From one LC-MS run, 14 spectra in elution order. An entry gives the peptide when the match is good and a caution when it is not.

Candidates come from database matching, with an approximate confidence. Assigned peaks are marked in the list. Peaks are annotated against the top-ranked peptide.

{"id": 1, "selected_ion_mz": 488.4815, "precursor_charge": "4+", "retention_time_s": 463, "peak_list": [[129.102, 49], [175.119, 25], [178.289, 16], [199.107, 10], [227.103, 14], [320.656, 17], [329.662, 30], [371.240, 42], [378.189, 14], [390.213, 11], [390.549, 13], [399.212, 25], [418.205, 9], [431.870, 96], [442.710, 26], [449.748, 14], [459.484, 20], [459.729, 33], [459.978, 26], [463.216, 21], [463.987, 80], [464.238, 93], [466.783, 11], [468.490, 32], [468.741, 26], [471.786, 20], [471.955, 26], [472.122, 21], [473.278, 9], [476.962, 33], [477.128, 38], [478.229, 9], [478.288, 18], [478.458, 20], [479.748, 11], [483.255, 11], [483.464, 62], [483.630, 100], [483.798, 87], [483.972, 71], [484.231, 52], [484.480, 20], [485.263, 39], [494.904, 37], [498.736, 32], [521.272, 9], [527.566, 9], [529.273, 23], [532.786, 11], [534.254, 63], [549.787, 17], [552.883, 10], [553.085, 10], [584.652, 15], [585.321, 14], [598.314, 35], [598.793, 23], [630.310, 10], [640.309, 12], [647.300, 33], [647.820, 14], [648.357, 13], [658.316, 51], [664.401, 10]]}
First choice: unidentified

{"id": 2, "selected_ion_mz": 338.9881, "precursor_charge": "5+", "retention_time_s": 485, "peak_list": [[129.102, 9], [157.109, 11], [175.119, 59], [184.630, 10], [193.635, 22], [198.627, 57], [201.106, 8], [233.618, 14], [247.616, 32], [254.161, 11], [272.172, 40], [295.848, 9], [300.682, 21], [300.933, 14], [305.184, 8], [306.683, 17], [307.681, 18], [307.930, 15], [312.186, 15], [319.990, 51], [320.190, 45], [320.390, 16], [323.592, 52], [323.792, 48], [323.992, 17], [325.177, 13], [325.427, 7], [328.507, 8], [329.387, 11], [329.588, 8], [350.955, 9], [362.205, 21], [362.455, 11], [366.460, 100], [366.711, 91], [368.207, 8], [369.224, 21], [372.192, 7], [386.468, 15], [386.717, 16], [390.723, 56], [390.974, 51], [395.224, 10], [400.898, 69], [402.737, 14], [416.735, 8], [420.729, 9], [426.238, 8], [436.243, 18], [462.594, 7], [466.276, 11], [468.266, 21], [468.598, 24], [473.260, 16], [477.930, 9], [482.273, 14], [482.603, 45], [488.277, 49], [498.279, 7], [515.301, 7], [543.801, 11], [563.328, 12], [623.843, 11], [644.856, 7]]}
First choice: unidentified

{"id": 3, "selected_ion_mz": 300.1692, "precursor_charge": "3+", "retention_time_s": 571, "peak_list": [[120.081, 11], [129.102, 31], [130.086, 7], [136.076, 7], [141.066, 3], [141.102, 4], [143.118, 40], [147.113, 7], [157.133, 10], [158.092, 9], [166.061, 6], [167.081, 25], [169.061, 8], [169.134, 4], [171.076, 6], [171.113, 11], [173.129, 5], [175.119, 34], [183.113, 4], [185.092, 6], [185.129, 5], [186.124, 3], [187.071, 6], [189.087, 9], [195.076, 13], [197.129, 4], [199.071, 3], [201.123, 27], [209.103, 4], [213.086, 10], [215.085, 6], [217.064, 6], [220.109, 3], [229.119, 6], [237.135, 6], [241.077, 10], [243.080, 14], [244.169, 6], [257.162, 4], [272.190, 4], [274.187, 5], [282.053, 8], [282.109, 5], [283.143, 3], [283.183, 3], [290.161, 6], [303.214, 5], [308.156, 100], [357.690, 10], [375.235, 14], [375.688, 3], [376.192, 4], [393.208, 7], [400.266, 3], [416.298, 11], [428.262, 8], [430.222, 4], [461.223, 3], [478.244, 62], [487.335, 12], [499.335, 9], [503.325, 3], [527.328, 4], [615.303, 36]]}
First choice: none found

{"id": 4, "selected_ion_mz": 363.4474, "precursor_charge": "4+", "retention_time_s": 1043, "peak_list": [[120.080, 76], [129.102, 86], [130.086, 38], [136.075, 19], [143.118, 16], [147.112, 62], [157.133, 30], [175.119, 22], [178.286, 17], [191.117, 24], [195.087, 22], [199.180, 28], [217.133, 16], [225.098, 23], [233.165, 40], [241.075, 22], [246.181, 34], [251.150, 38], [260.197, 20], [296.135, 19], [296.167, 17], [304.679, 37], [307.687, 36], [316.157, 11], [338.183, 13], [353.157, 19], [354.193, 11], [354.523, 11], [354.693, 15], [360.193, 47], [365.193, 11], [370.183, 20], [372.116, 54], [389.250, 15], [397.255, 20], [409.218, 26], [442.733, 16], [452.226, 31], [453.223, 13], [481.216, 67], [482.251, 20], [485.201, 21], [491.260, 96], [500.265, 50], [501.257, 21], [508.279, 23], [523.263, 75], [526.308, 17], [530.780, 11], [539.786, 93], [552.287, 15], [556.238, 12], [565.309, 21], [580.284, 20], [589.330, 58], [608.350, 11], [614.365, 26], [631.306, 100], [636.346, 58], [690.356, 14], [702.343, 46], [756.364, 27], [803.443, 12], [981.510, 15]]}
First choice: none found

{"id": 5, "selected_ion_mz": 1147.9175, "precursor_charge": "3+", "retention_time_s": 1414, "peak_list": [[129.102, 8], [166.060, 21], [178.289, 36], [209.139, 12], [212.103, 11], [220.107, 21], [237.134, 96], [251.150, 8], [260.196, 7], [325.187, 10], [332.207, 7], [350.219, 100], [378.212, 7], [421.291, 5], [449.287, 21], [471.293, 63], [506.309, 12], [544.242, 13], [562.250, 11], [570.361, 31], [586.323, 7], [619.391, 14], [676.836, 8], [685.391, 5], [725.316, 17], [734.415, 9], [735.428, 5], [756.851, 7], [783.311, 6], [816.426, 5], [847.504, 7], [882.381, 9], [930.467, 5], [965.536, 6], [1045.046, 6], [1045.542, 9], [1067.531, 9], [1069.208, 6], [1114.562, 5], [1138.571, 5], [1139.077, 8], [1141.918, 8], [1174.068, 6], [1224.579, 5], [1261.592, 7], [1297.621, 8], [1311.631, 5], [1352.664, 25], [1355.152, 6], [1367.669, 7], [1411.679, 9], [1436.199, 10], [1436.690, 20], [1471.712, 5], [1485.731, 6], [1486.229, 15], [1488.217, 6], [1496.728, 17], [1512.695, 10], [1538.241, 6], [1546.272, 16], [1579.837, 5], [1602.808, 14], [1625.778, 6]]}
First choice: not identified

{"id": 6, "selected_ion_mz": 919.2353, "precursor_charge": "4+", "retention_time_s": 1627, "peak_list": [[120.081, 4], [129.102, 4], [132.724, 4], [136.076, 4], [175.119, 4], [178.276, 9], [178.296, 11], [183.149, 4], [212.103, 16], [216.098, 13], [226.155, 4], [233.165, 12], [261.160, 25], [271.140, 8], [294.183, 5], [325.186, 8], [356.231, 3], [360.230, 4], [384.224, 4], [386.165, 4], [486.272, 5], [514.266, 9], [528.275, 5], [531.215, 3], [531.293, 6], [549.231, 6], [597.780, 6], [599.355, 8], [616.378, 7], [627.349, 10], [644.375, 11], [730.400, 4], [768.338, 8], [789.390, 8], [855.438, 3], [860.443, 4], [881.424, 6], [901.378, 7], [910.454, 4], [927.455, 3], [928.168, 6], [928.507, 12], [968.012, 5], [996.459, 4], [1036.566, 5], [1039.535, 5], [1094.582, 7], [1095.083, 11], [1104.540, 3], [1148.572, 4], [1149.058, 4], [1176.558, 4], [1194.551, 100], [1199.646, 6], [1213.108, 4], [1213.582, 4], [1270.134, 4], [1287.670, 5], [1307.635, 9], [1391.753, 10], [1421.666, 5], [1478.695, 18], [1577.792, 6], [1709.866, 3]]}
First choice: no confident match
Some peaks fit a peptide that may have been co-isolated: LFVGNLPTDITEEDFK, charge 2, m/z 919.47; its peaks: b(2)+ 261.160, y(2)+ 294.183, b(3)+ 360.230, b(5)+ 531.293, b(6)+ 644.375, y(6)+ 768.338, y(7)+ 881.424, y(10)+ 1194.551, y(11)+ 1307.635, y(13)+ 1478.695

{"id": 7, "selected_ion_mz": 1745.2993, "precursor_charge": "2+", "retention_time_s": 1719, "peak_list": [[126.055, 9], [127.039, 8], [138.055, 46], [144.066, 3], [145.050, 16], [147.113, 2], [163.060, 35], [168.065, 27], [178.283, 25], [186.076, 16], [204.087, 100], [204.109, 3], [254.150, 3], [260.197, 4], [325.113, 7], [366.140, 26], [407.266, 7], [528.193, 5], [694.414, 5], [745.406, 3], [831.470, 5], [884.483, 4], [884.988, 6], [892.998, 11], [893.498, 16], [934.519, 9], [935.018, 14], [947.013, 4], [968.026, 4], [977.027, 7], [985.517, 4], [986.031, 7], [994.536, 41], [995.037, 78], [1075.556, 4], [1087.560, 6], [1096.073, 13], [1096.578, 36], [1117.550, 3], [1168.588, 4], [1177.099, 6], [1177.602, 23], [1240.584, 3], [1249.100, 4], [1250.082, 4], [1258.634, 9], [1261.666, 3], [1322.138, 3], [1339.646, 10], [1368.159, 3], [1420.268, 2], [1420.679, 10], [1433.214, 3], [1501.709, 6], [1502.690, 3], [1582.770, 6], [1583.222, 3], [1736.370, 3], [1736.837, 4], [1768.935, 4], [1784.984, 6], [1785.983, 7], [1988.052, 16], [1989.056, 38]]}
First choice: no confident match

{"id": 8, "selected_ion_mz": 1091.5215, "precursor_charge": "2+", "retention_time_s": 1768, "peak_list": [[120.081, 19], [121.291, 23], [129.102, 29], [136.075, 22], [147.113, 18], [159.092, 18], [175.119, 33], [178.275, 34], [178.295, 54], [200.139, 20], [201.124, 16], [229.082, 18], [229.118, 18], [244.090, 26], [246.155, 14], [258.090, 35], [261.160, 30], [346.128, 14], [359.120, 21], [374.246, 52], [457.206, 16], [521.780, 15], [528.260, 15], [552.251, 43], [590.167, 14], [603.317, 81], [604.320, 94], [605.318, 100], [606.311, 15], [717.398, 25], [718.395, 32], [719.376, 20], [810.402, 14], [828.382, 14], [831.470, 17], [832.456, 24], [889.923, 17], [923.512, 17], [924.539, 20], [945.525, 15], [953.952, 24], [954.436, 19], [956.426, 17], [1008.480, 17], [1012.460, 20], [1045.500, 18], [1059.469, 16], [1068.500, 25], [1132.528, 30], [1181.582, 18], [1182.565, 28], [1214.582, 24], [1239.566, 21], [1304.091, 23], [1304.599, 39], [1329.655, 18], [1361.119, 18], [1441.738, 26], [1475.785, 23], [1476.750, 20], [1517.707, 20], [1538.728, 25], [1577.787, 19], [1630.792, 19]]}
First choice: unknown

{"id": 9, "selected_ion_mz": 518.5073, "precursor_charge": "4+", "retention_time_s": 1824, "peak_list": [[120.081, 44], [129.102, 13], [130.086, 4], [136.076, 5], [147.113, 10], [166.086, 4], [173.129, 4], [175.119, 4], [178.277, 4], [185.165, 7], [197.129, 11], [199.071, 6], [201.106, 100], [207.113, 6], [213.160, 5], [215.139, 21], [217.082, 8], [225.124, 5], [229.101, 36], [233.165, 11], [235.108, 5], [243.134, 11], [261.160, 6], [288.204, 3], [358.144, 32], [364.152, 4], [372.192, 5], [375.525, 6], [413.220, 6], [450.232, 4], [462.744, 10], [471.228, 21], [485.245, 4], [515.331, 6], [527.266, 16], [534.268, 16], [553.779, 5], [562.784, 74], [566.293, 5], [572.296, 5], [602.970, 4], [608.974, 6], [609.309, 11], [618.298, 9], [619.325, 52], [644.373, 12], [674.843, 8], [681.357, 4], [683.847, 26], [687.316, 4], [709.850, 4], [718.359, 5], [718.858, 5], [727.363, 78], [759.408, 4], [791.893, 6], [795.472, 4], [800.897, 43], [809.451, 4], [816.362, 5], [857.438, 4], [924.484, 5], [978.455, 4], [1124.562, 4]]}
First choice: no peptide assigned

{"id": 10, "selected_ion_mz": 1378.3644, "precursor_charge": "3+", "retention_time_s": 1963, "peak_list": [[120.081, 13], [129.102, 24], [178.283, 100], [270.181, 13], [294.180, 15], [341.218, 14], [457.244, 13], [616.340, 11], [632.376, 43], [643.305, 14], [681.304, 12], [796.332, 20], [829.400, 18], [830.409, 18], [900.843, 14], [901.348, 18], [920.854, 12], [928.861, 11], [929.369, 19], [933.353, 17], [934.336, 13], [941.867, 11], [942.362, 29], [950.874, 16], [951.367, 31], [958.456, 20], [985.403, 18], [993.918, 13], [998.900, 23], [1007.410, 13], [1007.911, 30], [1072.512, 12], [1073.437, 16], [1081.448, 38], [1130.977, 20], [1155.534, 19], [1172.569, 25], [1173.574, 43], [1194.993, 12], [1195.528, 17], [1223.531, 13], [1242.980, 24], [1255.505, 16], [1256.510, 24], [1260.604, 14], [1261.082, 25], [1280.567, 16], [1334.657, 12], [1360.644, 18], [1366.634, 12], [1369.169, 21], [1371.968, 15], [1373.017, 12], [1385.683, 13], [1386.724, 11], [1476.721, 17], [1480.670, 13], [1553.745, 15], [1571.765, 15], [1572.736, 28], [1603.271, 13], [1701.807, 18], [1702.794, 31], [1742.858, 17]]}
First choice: not identified

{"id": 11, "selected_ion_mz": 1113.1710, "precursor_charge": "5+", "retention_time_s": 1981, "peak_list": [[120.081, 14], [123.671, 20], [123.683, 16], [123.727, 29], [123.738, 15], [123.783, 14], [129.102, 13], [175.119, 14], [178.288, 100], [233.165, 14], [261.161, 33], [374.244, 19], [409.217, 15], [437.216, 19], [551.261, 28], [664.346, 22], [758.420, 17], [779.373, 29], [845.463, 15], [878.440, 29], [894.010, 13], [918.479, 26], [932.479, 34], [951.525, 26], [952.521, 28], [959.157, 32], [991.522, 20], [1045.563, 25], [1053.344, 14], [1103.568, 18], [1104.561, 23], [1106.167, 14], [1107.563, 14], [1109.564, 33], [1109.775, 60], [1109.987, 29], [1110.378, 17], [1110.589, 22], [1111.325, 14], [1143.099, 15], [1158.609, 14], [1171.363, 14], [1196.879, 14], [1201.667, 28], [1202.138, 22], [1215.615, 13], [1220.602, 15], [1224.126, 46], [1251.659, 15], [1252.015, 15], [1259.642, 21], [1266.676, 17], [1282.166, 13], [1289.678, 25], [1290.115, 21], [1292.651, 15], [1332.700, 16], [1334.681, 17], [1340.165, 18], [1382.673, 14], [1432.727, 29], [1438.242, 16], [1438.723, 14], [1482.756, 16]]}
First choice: no confident match

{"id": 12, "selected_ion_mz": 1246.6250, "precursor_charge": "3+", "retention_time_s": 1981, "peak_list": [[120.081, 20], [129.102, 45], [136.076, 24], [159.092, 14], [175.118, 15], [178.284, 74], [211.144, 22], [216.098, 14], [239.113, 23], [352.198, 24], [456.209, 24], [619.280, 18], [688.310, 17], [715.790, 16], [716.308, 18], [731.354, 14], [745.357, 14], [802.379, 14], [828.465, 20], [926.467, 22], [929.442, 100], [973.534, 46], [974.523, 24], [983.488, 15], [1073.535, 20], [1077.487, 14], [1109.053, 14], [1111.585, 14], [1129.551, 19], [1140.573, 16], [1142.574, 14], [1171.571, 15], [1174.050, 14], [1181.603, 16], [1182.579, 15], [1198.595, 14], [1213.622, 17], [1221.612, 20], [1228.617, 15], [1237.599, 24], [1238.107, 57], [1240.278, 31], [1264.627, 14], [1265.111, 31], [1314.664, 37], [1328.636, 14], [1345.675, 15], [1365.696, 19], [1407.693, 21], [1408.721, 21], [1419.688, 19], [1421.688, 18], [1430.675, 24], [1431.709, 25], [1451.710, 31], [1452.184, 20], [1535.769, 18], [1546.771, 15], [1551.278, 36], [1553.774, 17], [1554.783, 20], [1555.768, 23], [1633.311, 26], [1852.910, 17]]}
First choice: unidentified

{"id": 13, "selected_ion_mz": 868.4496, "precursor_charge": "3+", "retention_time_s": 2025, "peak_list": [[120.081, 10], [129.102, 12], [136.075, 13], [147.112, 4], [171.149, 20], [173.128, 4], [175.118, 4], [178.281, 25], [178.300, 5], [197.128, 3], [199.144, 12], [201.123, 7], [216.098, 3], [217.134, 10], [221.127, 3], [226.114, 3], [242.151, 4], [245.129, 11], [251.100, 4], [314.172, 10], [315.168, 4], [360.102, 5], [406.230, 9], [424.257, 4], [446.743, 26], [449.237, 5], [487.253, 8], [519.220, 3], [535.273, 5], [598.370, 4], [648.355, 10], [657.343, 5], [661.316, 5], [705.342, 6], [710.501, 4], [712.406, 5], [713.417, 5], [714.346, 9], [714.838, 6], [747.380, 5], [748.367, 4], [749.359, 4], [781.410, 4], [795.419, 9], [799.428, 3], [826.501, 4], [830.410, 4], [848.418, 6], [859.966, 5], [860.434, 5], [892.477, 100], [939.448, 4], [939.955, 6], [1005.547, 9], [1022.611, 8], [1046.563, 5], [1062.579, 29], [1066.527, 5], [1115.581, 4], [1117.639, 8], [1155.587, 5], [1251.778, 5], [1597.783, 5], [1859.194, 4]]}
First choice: not identified
Some peaks fit a peptide that may have been co-isolated: VVDYTTAKEFADSLGIPFLETSAK, charge 3, m/z 868.12; its peaks: y(1)+ 147.112, b(2)+ 199.144, b(3)+ 314.172, y(4)+ 406.230, y(5)+ 535.273, y(6)+ 648.355, y(7)+ 795.419, y(8)+ 892.477, y(10)+ 1062.579, b(15)+ 1597.783

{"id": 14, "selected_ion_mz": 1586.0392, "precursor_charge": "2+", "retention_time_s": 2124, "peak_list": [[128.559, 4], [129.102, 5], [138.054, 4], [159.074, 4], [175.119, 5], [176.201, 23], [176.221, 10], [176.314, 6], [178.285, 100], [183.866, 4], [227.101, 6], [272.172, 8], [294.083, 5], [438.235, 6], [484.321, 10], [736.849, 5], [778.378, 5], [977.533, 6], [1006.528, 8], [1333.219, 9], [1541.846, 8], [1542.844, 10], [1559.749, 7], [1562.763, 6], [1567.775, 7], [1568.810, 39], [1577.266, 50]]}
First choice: no confident match

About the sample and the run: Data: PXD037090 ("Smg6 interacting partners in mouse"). Sample origin: Mus musculus. Conditions of this sample: material: chromatoid body from testis; genotype: Smg6 germ-cell conditional knockout (Ngn3-Cre); extract: DDX4 immunoprecipitation (chromatoid body isolation). The protease here was trypsin. The mass spectrometer used was LTQ Orbitrap Elite, with HCD as the fragmentation method.